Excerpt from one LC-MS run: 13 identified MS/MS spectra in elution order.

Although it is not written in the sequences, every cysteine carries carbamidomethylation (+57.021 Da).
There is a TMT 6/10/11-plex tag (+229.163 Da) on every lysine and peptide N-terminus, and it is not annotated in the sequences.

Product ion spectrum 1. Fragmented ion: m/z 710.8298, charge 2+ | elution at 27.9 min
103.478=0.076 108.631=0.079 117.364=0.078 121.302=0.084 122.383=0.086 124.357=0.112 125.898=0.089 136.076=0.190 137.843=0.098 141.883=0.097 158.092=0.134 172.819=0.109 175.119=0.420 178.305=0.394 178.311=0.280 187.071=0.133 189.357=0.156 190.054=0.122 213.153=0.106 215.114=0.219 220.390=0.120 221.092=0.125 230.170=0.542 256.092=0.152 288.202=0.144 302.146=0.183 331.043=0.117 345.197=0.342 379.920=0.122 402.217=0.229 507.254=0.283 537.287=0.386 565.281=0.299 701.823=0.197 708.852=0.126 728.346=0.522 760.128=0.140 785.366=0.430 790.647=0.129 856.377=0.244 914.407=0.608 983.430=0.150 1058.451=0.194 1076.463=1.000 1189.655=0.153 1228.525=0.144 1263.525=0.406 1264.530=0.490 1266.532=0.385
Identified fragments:
136.076: imm Y
158.092: y1-NH3
175.119: y1
187.071: internal-GE
215.114: y2-NH3
221.092: internal-GY
230.170: whole tag
302.146: y3-NH3
345.197: b1
402.217: b2
507.254: y5
537.287: a3
565.281: b3
701.823: parent-H2O++
728.346: b4
785.366: b5
856.377: y8
914.407: b6
983.430: b7-H2O
1058.451: y10-H2O
1076.463: y10
1228.525: b10-H2O
Peptide candidates:
1. DGYYGESTSGR (almost certain)

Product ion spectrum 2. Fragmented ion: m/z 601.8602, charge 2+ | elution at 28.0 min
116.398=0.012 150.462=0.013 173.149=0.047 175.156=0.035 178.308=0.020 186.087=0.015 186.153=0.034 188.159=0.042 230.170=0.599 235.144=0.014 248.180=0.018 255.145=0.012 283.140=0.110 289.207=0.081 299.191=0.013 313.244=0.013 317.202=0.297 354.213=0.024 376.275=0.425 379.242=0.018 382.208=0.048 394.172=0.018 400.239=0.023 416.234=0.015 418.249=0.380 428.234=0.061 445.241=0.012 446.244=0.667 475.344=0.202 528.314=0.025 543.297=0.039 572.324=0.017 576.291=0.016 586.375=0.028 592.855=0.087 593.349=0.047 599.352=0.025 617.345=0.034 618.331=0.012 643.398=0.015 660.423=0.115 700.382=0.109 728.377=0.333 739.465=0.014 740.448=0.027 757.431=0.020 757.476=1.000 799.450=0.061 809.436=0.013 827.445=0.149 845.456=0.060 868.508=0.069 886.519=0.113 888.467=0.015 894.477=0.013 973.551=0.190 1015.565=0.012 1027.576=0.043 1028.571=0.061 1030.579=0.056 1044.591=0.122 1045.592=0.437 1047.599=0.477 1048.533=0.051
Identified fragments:
186.087: internal-GQ
230.170: whole tag
283.140: internal-PGQ
289.207: a1
317.202: b1
376.275: y1
379.242: y5++
382.208: internal-PGQV
418.249: a2
428.234: b2-H2O
446.244: b2
475.344: y2
543.297: b3
586.375: y3-NH3
592.855: parent-H2O++
593.349: parent-NH3++
643.398: y4-NH3
660.423: y4
700.382: a5
728.377: b5
740.448: y5-NH3
757.476: y5
799.450: a6
809.436: b6-H2O
827.445: b6
868.508: y6-H2O
886.519: y6
Peptide candidates:
1. SEPGQVK (almost certain)

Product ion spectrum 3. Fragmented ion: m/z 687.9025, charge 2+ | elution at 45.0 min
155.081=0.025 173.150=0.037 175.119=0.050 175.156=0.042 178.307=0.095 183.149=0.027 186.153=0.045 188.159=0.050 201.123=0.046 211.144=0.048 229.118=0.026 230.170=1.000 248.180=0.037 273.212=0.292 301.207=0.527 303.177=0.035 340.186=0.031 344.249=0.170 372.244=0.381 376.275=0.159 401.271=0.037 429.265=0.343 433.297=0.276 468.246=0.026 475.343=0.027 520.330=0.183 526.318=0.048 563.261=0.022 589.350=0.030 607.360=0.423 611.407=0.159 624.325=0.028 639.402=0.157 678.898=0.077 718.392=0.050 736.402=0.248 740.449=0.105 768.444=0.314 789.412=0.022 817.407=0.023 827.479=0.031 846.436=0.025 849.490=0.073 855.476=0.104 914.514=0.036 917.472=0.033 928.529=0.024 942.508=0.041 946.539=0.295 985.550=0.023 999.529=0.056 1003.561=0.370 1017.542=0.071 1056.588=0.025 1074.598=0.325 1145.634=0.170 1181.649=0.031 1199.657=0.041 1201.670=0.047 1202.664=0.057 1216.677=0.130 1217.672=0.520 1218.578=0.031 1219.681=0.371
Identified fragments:
155.081: internal-GP
183.149: internal-PL-CO
211.144: internal-PL
230.170: whole tag
273.212: a1
301.207: b1
340.186: internal-PLE
344.249: a2
372.244: b2
376.275: y1
401.271: a3
429.265: b3
433.297: y2
520.330: y3
526.318: b4
589.350: y4-H2O
607.360: y4
611.407: a5
639.402: b5
678.898: parent-H2O++
718.392: y5-H2O
736.402: y5
740.449: a6
768.444: b6
827.479: a7
849.490: y6
855.476: b7
914.514: a8
928.529: y7-H2O
942.508: b8
946.539: y7
985.550: y8-H2O
999.529: b9
1003.561: y8
1056.588: y9-H2O
1074.598: y9
Peptide candidates:
1. AAGPLESSGK (almost certain)

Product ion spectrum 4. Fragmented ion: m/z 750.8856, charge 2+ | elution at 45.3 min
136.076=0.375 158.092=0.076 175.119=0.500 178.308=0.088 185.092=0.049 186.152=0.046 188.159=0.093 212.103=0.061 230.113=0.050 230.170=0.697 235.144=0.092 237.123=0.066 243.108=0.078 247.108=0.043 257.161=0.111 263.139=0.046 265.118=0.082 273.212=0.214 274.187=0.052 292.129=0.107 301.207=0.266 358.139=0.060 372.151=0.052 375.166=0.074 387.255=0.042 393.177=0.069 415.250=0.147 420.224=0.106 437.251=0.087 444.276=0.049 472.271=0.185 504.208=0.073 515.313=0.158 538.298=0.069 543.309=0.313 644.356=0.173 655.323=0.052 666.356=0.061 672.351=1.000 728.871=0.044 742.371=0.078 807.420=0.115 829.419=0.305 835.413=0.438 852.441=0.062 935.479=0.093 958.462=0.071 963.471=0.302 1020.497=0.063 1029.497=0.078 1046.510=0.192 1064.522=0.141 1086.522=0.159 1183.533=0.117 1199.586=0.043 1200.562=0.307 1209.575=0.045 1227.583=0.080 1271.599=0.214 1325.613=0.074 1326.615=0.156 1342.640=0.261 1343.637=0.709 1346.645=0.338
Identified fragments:
136.076: imm Y
158.092: y1-NH3
175.119: y1
212.103: internal-QT-H2O
230.113: internal-QT
230.170: whole tag
235.144: internal-YV-CO
237.123: internal-TY-CO
243.108: internal-NGA
247.108: internal-TY-H2O
257.161: y2-NH3
263.139: internal-YV
265.118: internal-TY
273.212: a1
274.187: y2
292.129: internal-YQ
301.207: b1
372.151: internal-NGAE
375.166: internal-YQT-H2O
387.255: a2
393.177: internal-YQT
415.250: b2
420.224: y3-NH3
437.251: y3
444.276: a3
472.271: b3
515.313: a4
538.298: y4
543.309: b4
644.356: a5
655.323: b5-NH3
666.356: y5
672.351: b5
742.371: parent-NH3++
807.420: a6
829.419: y6
835.413: b6
935.479: a7
958.462: y7
963.471: b7
1029.497: y8
1046.510: b8-H2O
1064.522: b8
1086.522: y9
1183.533: y10-NH3
1199.586: a9
1200.562: y10
1209.575: b9-H2O
1227.583: b9
Peptide candidates:
1. ANGAEYQTYVR (almost certain)

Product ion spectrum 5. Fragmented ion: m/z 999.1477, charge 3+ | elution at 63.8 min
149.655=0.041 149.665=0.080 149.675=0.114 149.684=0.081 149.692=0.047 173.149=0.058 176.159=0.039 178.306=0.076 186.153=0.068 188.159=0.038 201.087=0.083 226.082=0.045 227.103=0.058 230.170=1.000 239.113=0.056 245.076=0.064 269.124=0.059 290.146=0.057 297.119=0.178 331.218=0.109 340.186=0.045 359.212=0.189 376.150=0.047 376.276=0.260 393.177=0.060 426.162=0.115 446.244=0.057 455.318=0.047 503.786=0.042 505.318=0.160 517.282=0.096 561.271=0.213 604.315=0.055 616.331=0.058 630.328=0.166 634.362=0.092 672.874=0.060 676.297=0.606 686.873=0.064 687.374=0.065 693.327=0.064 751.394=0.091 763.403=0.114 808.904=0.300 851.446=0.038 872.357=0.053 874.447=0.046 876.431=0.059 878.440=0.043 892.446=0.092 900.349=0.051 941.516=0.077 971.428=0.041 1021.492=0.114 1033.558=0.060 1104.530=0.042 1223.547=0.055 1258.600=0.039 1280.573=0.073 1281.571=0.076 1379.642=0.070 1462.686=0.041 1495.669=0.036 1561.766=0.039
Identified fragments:
227.103: internal-PE
230.170: whole tag
245.076: internal-ED
331.218: a1
340.186: internal-PEI
359.212: b1
376.276: y1
446.244: b2
455.318: internal-KP
505.318: y2
517.282: b5++
561.271: b3
630.328: b7++
634.362: y3
676.297: b4
686.873: b8++
687.374: b8++ isotope
751.394: b9++
763.403: y4
808.904: b10++
878.440: b12-NH3++
892.446: y5
1021.492: y6
1033.558: b5
1223.547: y8
1280.573: y9
1281.571: y9 isotope
1379.642: y10
Peptide candidates:
1. ESDDKPEIEDVGSDEEEEEK (almost certain)

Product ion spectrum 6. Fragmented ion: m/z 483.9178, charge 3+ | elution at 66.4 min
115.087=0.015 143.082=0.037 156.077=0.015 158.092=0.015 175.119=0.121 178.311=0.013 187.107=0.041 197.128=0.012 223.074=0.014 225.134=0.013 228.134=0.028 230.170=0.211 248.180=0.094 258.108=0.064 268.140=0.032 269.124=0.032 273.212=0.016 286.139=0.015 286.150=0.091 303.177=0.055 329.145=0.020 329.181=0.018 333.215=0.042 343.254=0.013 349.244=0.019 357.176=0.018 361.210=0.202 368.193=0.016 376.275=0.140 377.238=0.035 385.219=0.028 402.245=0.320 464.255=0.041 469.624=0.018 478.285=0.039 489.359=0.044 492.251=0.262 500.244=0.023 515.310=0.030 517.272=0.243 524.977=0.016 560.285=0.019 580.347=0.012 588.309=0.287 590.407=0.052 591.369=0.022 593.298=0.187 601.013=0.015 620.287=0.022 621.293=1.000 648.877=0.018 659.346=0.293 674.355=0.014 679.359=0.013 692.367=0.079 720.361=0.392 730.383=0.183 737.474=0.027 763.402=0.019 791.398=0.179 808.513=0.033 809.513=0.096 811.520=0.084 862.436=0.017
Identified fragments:
115.087: internal-AA-CO
143.082: internal-AA
158.092: y1-NH3
175.119: y1
228.134: internal-VQ
230.170: whole tag
258.108: internal-AAD
286.139: internal-ADV
286.150: y2-NH3
303.177: y2
329.145: internal-AAAD
333.215: a1
357.176: internal-AADV
361.210: b1
385.219: y3-NH3
402.245: y3
464.255: a2
492.251: b2
500.244: y4-NH3
517.272: y4
588.309: y5
593.298: a3
621.293: b3
659.346: y6
692.367: a4
720.361: b4
730.383: y7
763.402: a5
791.398: b5
862.436: b6
Peptide candidates:
1. MMEVAAADVQR (almost certain)

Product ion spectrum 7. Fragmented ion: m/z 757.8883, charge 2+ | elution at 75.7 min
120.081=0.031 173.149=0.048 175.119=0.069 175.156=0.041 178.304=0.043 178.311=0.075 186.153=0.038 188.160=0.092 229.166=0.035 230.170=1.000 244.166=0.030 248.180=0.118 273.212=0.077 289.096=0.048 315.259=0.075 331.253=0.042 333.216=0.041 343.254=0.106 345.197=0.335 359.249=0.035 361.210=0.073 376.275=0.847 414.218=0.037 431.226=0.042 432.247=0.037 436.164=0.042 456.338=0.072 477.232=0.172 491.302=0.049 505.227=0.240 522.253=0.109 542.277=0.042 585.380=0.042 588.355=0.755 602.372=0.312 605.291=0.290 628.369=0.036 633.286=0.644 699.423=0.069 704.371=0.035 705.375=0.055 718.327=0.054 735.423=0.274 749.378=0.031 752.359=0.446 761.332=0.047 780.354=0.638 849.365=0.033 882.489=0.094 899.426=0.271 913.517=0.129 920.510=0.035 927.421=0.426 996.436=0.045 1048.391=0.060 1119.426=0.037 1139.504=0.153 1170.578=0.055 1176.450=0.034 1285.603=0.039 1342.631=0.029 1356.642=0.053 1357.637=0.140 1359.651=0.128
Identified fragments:
120.081: imm F
230.170: whole tag
289.096: internal-CQ
345.197: b1
359.249: y1-NH3
376.275: y1
436.164: internal-CQF
477.232: a2
491.302: y2
505.227: b2
588.355: y3
605.291: a3
633.286: b3
735.423: y4
749.378: parent-NH3++
752.359: a4
780.354: b4
882.489: y5
899.426: a5
927.421: b5
1139.504: b7
1170.578: y7
Peptide candidates:
1. DCQFFPDK (almost certain)

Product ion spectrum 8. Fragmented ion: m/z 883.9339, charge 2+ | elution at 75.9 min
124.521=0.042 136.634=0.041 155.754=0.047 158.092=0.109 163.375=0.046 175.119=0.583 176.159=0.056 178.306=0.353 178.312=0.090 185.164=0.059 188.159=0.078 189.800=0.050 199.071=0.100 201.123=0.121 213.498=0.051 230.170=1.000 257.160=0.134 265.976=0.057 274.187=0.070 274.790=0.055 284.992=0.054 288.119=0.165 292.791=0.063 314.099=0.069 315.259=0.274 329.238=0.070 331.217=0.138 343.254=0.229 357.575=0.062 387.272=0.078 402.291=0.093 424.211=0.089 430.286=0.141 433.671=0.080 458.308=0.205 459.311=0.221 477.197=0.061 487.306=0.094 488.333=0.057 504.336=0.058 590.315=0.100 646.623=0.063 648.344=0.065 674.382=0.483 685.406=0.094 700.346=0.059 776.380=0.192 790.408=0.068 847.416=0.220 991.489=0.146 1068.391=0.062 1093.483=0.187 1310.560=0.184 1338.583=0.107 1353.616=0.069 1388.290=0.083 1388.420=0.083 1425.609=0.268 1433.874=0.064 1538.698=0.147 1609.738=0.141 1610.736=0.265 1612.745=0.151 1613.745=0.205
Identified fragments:
158.092: y1-NH3
175.119: y1
230.170: whole tag
257.160: y2-NH3
274.187: y2
288.119: internal-SEA
315.259: a1
343.254: b1
387.272: y3
402.291: a2
430.286: b2
458.308: y4
459.311: a3
487.306: b3
674.382: y6
776.380: b5
847.416: b6
991.489: y9
1093.483: b8
Peptide candidates:
1. LSGCEAMDSEALVR (almost certain)

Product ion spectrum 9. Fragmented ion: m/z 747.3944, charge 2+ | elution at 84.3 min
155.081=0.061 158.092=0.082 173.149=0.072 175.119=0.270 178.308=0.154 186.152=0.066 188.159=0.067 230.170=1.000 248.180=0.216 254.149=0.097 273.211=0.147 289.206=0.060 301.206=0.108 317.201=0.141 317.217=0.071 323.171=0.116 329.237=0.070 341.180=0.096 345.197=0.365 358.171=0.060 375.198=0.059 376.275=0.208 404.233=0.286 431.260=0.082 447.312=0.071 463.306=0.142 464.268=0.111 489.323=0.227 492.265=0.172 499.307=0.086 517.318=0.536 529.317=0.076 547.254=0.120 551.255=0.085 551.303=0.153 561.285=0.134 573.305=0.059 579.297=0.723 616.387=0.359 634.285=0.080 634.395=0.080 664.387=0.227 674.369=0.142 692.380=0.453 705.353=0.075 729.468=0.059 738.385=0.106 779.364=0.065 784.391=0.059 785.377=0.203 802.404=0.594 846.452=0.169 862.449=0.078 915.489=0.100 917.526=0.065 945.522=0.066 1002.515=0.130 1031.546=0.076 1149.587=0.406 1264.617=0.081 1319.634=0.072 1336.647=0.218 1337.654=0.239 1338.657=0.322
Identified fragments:
155.081: internal-PG
158.092: y1-NH3
175.119: y1
230.170: whole tag
254.149: internal-PGV
317.201: a1
341.180: internal-PGVS
345.197: b1
358.171: y3-NH3
375.198: y3
464.268: a2
492.265: b2
551.303: a3
561.285: b3-H2O
579.297: b3
664.387: a4
674.369: b4-H2O
692.380: b4
705.353: y7
738.385: parent-H2O++
784.391: y8-H2O
785.377: y8-NH3
802.404: y8
846.452: b6
915.489: y9
917.526: a7
945.522: b7
1002.515: y10
1149.587: y11
Peptide candidates:
1. DFSIPGVSSAER (almost certain)

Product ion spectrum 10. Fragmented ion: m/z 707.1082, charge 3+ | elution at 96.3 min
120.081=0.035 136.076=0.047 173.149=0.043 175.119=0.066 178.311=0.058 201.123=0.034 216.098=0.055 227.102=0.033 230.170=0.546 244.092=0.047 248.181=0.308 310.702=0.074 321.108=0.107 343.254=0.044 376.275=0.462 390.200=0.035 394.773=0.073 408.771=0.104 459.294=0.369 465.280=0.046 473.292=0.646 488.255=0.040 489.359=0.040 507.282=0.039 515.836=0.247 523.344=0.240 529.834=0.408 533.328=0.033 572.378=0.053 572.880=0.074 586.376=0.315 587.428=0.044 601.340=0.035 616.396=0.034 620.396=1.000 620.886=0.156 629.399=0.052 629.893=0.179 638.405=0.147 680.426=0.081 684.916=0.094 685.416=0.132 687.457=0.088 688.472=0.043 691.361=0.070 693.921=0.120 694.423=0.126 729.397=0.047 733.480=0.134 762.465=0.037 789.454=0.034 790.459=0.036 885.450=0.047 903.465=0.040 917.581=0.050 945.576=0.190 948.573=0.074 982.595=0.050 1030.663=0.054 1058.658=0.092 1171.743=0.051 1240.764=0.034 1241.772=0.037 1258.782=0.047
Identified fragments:
120.081: imm F
201.123: internal-LS
216.098: internal-SQ
230.170: whole tag
310.702: y3++
376.275: y1
408.771: b3++
473.292: b4++
523.344: y2
529.834: b5++
586.376: b6++
587.428: b1
620.396: y3
620.886: b7-H2O++
629.893: b7++
684.916: b8-H2O++
685.416: b8-H2O++ isotope
688.472: b2
693.921: b8++
694.423: b8++ isotope
733.480: y4
917.581: a4
945.576: b4
948.573: y6
1030.663: a5
1058.658: b5
1171.743: b6
1240.764: b7-H2O
1241.772: b7-H2O isotope
1258.782: b7
Peptide candidates:
1. KTQEILSQLPFK (almost certain)

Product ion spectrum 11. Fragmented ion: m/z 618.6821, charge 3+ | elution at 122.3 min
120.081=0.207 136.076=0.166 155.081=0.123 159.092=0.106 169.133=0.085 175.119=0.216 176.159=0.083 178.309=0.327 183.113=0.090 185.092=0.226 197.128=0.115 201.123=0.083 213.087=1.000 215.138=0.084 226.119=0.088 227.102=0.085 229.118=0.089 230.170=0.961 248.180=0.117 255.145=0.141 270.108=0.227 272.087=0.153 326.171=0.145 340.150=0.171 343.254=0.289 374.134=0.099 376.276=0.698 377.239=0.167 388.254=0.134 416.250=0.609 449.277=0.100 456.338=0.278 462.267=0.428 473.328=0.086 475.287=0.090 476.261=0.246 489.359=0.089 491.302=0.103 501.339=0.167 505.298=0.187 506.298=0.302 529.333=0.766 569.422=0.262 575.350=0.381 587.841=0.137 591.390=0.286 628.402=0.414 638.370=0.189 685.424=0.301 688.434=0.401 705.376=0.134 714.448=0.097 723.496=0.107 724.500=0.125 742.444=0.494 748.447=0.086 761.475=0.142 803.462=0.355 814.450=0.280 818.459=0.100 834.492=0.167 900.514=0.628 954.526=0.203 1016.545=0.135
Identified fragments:
159.092: imm W
175.119: y1
230.170: whole tag
270.108: internal-GPD
326.171: internal-PDL
388.254: a1
416.250: b1
462.267: y4
501.339: a2
529.333: b2
575.350: y5
628.402: b3
685.424: b4
688.434: y6
714.448: a5
742.444: b5
803.462: y7
900.514: y8
954.526: b7
Peptide candidates:
1. WLVGGPDPDLLSSIR (almost certain)

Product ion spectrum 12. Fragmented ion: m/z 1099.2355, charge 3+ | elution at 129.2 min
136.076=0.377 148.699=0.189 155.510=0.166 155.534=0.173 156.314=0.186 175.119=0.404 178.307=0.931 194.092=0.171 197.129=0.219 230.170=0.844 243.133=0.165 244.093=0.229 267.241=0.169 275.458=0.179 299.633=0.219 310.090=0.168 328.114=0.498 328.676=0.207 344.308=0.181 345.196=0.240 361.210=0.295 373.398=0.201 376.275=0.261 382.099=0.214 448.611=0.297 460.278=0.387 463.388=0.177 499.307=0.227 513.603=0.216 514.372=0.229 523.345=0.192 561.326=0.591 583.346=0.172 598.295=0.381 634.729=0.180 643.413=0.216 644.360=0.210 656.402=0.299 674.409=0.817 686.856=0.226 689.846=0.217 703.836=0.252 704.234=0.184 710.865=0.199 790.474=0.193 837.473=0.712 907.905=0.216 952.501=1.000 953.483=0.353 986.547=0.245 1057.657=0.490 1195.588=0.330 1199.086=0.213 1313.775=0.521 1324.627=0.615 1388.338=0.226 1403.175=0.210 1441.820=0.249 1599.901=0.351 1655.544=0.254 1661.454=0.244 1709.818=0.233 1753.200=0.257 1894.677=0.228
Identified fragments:
136.076: imm Y
175.119: y1
230.170: whole tag
243.133: internal-EL
244.093: internal-NE
361.210: b1
460.278: b2
514.372: y4
561.326: b3
643.413: y5
656.402: b4-H2O
674.409: b4
837.473: b5
952.501: b6
986.547: y19++
1057.657: y9
1195.588: b8
1313.775: y12
1324.627: b9
1599.901: y15
Peptide candidates:
1. MVTLYDNEEVGSESAQGAQSLLTELILR (almost certain)

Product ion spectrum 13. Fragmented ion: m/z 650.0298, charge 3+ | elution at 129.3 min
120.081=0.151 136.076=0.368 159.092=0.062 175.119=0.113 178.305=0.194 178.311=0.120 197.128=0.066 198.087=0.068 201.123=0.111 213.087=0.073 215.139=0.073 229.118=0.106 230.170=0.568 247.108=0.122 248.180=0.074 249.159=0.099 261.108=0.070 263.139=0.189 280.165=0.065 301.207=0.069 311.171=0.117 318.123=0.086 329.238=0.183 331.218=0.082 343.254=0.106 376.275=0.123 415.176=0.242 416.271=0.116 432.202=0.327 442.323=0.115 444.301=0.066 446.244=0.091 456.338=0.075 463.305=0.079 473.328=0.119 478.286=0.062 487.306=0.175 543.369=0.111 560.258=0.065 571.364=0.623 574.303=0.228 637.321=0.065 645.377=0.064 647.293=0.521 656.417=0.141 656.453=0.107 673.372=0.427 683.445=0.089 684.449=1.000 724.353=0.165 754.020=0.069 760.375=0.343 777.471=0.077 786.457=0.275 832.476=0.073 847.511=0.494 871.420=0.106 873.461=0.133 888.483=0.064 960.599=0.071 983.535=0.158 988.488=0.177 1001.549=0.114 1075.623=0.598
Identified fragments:
136.076: imm Y
175.119: y1
201.123: internal-LS
229.118: internal-LD
230.170: whole tag
318.123: y2-NH3
329.238: b1
415.176: y3-NH3
432.202: y3
442.323: b2
543.369: a3
560.258: y4
571.364: b3
647.293: y5
656.453: a4
684.449: b4
760.375: y6
847.511: b5
873.461: y7
960.599: b6
988.488: y8
1075.623: b7
Peptide candidates:
1. VLELYLDLLSQPCR (almost certain)

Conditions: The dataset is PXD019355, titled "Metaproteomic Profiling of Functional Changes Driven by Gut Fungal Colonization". This one is from Mus musculus. The sample: material: jejunal tissue. The proteins had been digested by trypsin. Instrument: Orbitrap Fusion Lumos, HCD.